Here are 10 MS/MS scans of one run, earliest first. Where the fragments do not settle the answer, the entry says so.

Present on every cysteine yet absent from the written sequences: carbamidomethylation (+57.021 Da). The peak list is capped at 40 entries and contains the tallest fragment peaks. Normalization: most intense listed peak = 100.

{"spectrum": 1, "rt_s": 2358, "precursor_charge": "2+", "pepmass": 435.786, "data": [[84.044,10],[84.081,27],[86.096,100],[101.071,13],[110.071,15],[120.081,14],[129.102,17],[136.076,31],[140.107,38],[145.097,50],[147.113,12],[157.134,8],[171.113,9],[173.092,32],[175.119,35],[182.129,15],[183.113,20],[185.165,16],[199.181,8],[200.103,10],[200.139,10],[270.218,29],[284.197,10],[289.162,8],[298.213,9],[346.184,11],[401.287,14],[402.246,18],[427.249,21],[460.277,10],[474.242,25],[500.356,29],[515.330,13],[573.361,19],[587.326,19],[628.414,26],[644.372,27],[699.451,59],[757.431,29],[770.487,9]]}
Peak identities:
- Imm-E-H2O, 84.044
- Imm-K-NH3, 84.081
- Imm-L/I, 86.096
- y1-H2O, 129.102
- y1, 147.113
- a1, 157.134
- a2, 270.218
- b2, 298.213
- y4, 460.277
- y5, 573.361
Peptide: K[Propionyl]LIEALK
Est. probability: 45%

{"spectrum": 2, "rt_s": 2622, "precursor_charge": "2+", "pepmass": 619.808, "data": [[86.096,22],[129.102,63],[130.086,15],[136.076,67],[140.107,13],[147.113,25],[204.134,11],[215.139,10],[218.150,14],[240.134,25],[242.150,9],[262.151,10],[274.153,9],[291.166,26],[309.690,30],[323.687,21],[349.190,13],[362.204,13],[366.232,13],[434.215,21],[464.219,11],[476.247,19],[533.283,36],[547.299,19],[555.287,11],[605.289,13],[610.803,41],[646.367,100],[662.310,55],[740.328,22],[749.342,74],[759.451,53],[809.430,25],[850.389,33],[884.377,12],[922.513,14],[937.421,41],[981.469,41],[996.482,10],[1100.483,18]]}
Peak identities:
- y1-H2O, 129.102
- y1-NH3, 130.086
- y1, 147.113
- y2, 218.150
- b2-H2O, 240.134
- y3, 349.190
- y4, 464.219
- y9++, 555.287
- precursor-H2O++, 610.803
- y6, 740.328
- y8, 981.469
Peptide: EKGK[Propionyl]FEDMAK
Est. probability: 90%

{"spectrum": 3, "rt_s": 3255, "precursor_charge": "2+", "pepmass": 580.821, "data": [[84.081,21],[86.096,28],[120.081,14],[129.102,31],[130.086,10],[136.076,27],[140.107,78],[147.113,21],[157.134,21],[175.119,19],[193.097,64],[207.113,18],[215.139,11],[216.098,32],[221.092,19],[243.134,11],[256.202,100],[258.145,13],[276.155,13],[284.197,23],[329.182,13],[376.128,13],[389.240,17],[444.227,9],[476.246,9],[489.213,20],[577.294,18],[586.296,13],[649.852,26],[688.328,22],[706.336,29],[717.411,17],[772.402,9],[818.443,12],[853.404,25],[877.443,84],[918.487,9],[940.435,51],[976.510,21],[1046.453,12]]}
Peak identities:
- Imm-K-NH3, 84.081
- Imm-L/I, 86.096
- y1-H2O, 129.102
- y1-NH3, 130.086
- y1, 147.113
- a1, 157.134
- a2, 256.202
- y2-H2O, 258.145
- y2, 276.155
- b2, 284.197
- int(TNI), 329.182
- int(CTN), 376.128
- y3, 389.240
- b3, 444.227
- int(CTNI), 489.213
- y6, 717.411
- b6, 772.402
- y7, 877.443
- y8, 976.510
Peptide: K[Propionyl]VCTNIIEK
Est. probability: 85%

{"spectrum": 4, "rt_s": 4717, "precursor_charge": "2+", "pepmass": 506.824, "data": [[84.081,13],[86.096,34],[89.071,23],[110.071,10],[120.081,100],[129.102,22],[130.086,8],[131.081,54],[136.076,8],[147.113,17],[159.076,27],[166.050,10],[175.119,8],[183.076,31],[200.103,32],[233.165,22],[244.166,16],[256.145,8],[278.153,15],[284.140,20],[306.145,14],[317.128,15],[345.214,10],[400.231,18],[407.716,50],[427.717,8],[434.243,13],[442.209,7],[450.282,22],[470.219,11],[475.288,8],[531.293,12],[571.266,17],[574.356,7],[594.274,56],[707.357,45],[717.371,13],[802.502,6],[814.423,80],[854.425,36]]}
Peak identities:
- Imm-K-NH3, 84.081
- Imm-L/I, 86.096
- y1-H2O, 129.102
- y1-NH3, 130.086
- y1, 147.113
- y8++, 450.282
- y7, 802.502
Peptide: LPAK[Propionyl]LSISK
Est. probability: 40%

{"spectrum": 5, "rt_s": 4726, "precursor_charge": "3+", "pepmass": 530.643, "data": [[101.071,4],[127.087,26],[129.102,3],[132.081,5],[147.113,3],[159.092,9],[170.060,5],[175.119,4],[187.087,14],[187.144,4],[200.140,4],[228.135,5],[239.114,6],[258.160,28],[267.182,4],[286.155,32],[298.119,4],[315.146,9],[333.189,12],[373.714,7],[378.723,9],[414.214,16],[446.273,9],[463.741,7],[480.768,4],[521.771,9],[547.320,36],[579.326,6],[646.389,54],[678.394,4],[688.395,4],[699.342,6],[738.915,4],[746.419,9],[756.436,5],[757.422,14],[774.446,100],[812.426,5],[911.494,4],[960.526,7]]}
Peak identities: none made
Peptide: unassigned

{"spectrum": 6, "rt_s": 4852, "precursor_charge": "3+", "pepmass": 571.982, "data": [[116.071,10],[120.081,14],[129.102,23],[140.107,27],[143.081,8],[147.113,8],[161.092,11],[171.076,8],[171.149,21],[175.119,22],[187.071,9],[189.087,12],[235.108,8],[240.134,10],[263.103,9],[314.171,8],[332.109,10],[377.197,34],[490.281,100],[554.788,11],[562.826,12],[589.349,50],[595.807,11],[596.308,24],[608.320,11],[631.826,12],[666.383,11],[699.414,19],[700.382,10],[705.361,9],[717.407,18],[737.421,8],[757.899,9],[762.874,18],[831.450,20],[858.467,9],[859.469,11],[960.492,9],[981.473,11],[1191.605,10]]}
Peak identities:
- b2-H2O++, 120.081
- y1, 175.119
- b2-NH3, 240.134
- int(EK[Propionyl]), 314.171
- y3, 377.197
- y4, 490.281
- b9-NH3++, 554.788
- y5, 589.349
- b5-NH3, 666.383
- y6-NH3, 700.382
- y6, 717.407
- b6-NH3, 737.421
- y7, 831.450
- y8, 960.492
Peptide: QKLEK[Propionyl]AENQVLAMR
Est. probability: 90%

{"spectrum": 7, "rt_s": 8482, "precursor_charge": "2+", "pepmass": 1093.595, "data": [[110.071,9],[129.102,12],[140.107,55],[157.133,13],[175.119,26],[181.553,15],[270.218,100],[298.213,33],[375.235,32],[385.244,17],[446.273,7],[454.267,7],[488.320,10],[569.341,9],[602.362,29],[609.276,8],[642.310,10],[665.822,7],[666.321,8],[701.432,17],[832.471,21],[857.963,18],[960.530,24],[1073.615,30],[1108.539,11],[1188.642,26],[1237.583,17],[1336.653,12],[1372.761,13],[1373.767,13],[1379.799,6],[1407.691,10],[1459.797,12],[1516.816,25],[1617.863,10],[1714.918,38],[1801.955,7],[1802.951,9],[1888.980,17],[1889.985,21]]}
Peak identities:
- a1, 157.133
- y1, 175.119
- a2, 270.218
- b2, 298.213
- y3, 375.235
- b3, 385.244
- b4-H2O, 454.267
- y4, 488.320
- y5, 602.362
- int(PTGSK[Propionyl]D), 642.310
- y6, 701.432
- y7, 832.471
- y15++, 857.963
- y8, 960.530
- y9, 1073.615
- y10, 1188.642
- y11, 1372.761
- y11 13C, 1373.767
- y12, 1459.797
- y13, 1516.816
- y14, 1617.863
- y15, 1714.918
- y16, 1801.955
- y16 13C, 1802.951
- y17, 1888.980
- y17 13C, 1889.985
Peptide: K[Propionyl]ISSPTGSK[Propionyl]DLQMVNISLR
Est. probability: 85%

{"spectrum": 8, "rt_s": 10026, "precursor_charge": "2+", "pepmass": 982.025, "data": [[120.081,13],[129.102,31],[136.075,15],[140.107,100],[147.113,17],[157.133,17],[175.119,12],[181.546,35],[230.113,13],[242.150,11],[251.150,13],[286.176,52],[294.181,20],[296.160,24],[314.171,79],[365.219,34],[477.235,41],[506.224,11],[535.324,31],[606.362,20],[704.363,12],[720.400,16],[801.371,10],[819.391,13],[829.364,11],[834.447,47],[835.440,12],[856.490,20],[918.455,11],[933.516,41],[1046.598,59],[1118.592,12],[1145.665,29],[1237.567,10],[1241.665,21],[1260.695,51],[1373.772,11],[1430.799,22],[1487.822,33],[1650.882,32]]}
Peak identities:
- Imm-F, 120.081
- y1-H2O, 129.102
- Imm-Y, 136.075
- y1, 147.113
- a1, 157.133
- int(AAV), 242.150
- a2, 286.176
- y2, 294.181
- b2-H2O, 296.160
- b2, 314.171
- y3, 365.219
- b3, 477.235
- y5, 535.324
- y6, 606.362
- b6, 704.363
- y7, 720.400
- b7-NH3, 801.371
- y8, 834.447
- y9, 933.516
- y10, 1046.598
- y11, 1145.665
Peptide: K[Propionyl]EYGGLNVLVNNAAVAFK
Est. probability: 85%

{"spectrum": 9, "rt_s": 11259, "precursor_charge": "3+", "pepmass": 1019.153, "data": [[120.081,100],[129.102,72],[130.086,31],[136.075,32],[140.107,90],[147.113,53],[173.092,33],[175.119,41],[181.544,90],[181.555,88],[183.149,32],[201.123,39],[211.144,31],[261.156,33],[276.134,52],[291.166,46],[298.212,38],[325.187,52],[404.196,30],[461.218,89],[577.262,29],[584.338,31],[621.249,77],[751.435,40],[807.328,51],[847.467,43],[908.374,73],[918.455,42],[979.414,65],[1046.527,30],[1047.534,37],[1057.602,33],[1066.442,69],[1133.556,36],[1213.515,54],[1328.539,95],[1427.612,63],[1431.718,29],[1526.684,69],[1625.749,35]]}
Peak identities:
- Imm-F, 120.081
- y1-H2O, 129.102
- y1-NH3, 130.086
- y1, 147.113
- y3, 291.166
- b2, 298.212
- y8, 918.455
- b10, 1133.556
Peptide: K[Propionyl]LMSSNSTDLPLNIECFMNDK[Propionyl]DVSGK
Est. probability: 40%

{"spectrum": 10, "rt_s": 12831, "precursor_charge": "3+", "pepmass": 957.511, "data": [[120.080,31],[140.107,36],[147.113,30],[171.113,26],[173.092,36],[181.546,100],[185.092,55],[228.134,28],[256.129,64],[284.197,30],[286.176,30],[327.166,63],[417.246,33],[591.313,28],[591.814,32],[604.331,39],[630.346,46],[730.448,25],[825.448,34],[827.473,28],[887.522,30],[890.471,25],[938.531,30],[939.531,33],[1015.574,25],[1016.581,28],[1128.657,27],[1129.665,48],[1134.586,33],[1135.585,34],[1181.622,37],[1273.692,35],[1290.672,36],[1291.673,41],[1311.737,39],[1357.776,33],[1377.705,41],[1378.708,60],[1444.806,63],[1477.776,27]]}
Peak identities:
- y1, 147.113
- int(LGG), 228.134
- b2, 284.197
- int(VVS), 286.176
- y4, 417.246
- b11++, 591.313
- b11++ 13C, 591.814
- y7, 730.448
- b7, 825.448
- b8, 938.531
- b8 13C, 939.531
- y11, 1134.586
- y23-NH3++, 1135.585
- b11, 1181.622
- y13, 1290.672
- y13 13C, 1291.673
- y14, 1377.705
- y14 13C, 1378.708
Peptide: VK[Propionyl]AEVQNLGGELVVSGVDSAMSLIQAAK as its M+1 isotope
Est. probability: 40%

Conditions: The study covers Escherichia coli and Homo sapiens. Conditions of this sample: strain: A549; material: cells; treatment: no fixation; dose: 1 mM labeling reagent; time: 30 min labeling; medium: Ham's F-12K with 10% FBS. Proteolysis: trypsin. MS2 spectra: HCD, acquired on Orbitrap Eclipse.